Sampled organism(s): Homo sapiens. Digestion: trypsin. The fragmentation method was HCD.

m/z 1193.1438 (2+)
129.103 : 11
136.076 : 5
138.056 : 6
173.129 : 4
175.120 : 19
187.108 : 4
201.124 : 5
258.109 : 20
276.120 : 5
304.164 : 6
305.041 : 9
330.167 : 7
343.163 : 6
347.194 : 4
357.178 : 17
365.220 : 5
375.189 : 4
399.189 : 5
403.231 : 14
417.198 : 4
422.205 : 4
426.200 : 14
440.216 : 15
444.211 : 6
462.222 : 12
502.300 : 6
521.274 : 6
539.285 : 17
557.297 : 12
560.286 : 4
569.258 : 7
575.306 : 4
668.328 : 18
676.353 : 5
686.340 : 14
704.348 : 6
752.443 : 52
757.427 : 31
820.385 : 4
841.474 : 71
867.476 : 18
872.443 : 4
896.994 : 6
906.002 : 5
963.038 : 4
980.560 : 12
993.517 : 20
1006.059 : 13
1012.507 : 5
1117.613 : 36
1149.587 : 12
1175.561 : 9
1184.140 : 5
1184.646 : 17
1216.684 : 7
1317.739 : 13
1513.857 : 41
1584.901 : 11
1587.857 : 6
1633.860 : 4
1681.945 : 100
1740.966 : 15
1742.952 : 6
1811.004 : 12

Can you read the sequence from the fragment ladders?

Since the precursor at m/z 1193.1438 has charge 2+, its neutral mass is 2384.273 Da.

y series, read from the C-terminus, starting from water plus a proton (19.018):
y1 175.120: +156.102 = R
y2 304.164: +129.044 = E
y3 403.231: +99.067 = V
y4 502.300: +99.069 = V
y6 752.443: +250.143 = possibly H + L/I
y7 867.476: +115.033 = D
y8 980.560: +113.084 = L/I
y9 1117.613: +137.053 = H
y10 1216.684: +99.071 = V
y11 1317.739: +101.055 = T
y13 1513.857: +196.118 = possibly P + V
y14 1584.901: +71.044 = A
y15 1681.945: +97.044 = P
y16 1811.004: +129.059 = E
Subtracting the last y ion from MH+: 574.28 = a gap of unknown composition

b series | from N-terminus | start H+ (1.007):
b? 276.120: +275.113 = possibly F + Q, or K + M(+15.99), or M(+15.99) + Q
b? 375.189: +99.069 = V
b? 462.222: +87.033 = S
b? 575.306: +113.084 = L/I
b? 704.348: +129.042 = E
b? 872.443: +168.095 = possibly A + P
b? 1633.860: +761.417 = a gap of unknown composition

Result: [275.113]VSLEPA[196.118]TVHLD[250.143]VVER, incomplete where a mass is shown. Read L as L or I.

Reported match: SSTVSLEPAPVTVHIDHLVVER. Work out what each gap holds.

Gap 275.113 -> SST (275.112)
Gap 196.118 -> PV (196.121)
Gap 250.143 -> HL (250.143)
Total: 2384.270 Da calculated, 2384.273 Da from the precursor.

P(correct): 99%
Assigned peaks: 173.129 [internal TV-CO], 175.120 [y1], 187.108 [internal VS], 201.124 [internal TV], 258.109 [b3-H2O], 276.120 [b3], 304.164 [y2], 330.167 [internal SLE], 347.194 [a4], 357.178 [b4-H2O], 365.220 [internal PAPV], 375.189 [b4], 403.231 [y3], 444.211 [b5-H2O], 462.222 [b5], 502.300 [y4], 557.297 [b6-H2O], 575.306 [b6], 676.353 [a7], 686.340 [b7-H2O], 704.348 [b7], 752.443 [y6], 757.427 [y13(2+)], 841.474 [y15(2+)], 867.476 [y7], 872.443 [b9], 896.994 [y16-H2O(2+)], 906.002 [y16(2+)], 980.560 [y8], 1006.059 [y18(2+)], 1117.613 [y9], 1184.140 [parent-H2O(2+)], 1184.646 [parent-NH3(2+)], 1216.684 [y10], 1317.739 [y11], 1513.857 [y13], 1584.901 [y14], 1633.860 [b16], 1681.945 [y15], 1811.004 [y16]